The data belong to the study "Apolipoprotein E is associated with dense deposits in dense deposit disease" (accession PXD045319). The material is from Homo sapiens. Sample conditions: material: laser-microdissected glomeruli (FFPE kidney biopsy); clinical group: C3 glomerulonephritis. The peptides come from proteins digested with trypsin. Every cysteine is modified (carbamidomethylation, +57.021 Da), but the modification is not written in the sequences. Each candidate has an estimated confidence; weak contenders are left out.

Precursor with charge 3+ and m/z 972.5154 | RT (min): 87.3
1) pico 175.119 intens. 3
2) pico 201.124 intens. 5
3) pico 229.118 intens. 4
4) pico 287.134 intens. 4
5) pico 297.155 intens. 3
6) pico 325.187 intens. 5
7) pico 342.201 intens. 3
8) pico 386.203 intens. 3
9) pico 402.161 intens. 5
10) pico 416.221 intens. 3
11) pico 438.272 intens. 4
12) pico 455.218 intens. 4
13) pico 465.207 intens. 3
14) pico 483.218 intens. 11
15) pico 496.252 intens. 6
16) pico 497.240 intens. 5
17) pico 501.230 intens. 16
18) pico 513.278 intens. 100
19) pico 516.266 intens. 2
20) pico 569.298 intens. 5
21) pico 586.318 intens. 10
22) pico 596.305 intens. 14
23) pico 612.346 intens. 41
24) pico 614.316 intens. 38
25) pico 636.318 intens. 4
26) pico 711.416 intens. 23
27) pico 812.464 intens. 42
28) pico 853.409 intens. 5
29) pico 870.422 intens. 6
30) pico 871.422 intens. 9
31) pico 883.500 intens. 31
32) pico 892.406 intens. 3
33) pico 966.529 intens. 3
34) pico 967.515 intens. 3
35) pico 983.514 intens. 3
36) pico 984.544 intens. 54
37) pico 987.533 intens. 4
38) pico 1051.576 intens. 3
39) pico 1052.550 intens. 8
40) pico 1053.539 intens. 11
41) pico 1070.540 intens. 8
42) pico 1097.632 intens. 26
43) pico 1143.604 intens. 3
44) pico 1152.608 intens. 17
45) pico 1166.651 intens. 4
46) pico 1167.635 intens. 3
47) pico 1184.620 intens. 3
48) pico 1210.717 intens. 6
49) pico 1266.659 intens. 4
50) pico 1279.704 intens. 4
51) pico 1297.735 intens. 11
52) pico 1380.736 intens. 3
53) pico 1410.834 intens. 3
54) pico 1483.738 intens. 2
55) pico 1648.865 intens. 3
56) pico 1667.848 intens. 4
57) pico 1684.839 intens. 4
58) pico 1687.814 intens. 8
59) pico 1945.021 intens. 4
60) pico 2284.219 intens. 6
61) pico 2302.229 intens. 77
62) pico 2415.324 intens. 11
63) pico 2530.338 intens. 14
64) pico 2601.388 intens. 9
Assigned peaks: 175.119 is y1, 416.221 is y4, 513.278 is y5, 612.346 is y6, 711.416 is y7, 812.464 is y8, 883.500 is y9, 984.544 is y10, 1097.632 is y11, 1210.717 is y12, 1410.834 is y14, 2302.229 is y22, 2415.324 is y23, 2530.338 is y24, 2601.388 is y25, 386.203 is b5, 501.230 is b6, 614.316 is b7, 1051.576 is b11, 496.252 is y5-NH3, 967.515 is y10-NH3, 2284.219 is y22-H2O, 297.155 is b4-H2O, 483.218 is b6-H2O, 596.305 is b7-H2O, 1687.814 is b17-H2O, 586.318 is a7, 201.124 is int IS, 229.118 is int DI, 287.134 is int GSAA, 325.187 is int PIN, 438.272 is int IPIN
Ranking:
1. VGSAADIPINISETDLSLLTATVVPPSGR with a sodium ion in place of a proton (+21.982 Da); the site is not settled (confidence 0.90)
Organism: Homo sapiens